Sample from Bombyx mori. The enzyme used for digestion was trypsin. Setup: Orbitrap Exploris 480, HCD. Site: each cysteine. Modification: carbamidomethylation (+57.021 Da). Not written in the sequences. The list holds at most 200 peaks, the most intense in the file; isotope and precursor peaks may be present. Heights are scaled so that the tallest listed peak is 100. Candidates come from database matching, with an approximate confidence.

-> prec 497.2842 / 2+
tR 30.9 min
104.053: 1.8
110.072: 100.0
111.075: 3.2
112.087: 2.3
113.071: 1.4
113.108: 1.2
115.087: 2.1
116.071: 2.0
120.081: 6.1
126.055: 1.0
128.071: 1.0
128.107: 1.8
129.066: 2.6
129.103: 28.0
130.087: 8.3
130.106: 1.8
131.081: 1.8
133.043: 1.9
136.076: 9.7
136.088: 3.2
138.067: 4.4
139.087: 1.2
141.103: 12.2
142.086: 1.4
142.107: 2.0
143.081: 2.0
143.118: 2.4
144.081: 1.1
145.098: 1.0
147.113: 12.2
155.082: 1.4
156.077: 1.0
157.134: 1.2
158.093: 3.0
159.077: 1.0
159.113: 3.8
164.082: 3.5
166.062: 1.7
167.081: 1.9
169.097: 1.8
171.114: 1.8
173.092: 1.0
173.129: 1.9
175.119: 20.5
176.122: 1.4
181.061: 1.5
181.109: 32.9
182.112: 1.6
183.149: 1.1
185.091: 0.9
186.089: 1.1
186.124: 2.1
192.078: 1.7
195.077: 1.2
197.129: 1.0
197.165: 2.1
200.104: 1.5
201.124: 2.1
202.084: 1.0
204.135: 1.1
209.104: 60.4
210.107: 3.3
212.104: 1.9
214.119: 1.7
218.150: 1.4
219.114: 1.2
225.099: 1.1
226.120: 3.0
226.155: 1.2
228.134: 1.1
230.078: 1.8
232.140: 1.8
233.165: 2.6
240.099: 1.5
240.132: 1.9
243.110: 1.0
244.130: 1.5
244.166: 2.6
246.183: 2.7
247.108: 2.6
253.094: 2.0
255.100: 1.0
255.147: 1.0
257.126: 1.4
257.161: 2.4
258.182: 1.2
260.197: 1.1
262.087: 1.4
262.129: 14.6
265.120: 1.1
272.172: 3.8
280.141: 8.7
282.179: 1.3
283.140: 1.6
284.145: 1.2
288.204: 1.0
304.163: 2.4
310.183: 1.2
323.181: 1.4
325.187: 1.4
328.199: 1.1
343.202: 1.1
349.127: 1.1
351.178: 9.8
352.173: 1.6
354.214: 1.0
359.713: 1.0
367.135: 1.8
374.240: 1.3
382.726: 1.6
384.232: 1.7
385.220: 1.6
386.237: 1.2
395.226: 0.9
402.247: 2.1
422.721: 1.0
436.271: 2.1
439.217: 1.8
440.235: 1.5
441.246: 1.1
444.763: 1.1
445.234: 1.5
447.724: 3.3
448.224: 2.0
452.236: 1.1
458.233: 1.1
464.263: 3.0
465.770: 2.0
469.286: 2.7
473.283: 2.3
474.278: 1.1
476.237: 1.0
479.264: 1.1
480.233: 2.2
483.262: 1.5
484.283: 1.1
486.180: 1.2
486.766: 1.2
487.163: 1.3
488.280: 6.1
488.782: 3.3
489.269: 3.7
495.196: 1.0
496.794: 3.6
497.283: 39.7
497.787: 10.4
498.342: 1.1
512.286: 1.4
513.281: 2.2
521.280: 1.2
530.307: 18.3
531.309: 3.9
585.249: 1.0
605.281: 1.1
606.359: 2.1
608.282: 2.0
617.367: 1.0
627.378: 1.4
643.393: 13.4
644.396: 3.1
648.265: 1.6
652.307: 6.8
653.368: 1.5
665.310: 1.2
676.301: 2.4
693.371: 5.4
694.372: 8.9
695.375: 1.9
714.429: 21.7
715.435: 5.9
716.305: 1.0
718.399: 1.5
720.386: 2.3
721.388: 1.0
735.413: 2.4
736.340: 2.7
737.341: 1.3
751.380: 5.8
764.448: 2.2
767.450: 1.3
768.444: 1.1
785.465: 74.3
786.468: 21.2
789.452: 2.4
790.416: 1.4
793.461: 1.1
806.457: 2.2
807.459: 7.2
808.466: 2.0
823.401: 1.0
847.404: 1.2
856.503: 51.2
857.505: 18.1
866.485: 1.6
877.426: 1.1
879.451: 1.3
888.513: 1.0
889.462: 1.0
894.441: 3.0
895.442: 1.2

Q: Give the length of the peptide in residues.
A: Residues: 11.

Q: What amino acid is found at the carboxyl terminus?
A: R = arginine.

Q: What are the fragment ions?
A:
| m/z | ion |
|---|---|
| 175.12 | y1 |
| 402.25 | y4 |
| 473.28 | y5 |
| 530.31 | y6 |
| 643.39 | y7 |
| 714.43 | y8 |
| 785.47 | y9 |
| 856.50 | y10 |
| 209.10 | b2 |
| 280.14 | b3 |
| 351.18 | b4 |
| 464.26 | b5 |
| 521.28 | b6 |
| 720.39 | b9 |
| 158.09 | y1-NH3 |
| 257.16 | y2-NH3 |
| 328.20 | y3-NH3 |
| 385.22 | y4-NH3 |
| 513.28 | y6-NH3 |
| 768.44 | y9-NH3 |
| 262.13 | b3-H2O |
| 181.11 | a2 |
| 323.18 | a4 |
| 436.27 | a5 |
| 488.28 | parent-H2O²⁺ |
| 497.28 | parent²⁺ |
| 115.09 | int AA-CO |
| 129.07 | int GA |
| 143.08 | int AA |
| 143.12 | int LG-CO |
| 171.11 | int LG |
| 186.09 | int GAG |
| 200.10 | int AGA |
| 214.12 | int AAA |
| 228.13 | int GAV |
| 257.13 | int GAGA |
| 110.07 | Imm-H |
| 112.09 | Imm-R-NH3 |
| 111.08 | Imm-H iso1 |
| 176.12 | y1 iso1 |
| 182.11 | a2 iso1 |
| 210.11 | b2 iso1 |
| 488.78 | parent-H2O²⁺ iso1 |
| 497.79 | parent²⁺ iso1 |
| 531.31 | y6 iso1 |
| 644.40 | y7 iso1 |
| 715.44 | y8 iso1 |
| 721.39 | b9 iso1 |
| 786.47 | y9 iso1 |
| 857.51 | y10 iso1 |

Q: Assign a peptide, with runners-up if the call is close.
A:
1. HAAALGAGAVR (0.99)

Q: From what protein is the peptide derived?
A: EGF-like domain-containing protein (A0A8R2LZJ4), residues 4593 to 4603 (shared; other genes: 1).

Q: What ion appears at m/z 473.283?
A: m/z 473.283 corresponds to y5, i.e. the last 5 residues (AGAVR), charge 1+.

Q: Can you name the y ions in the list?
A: y1, y4, y5, y6, y7, y8, y9 and y10.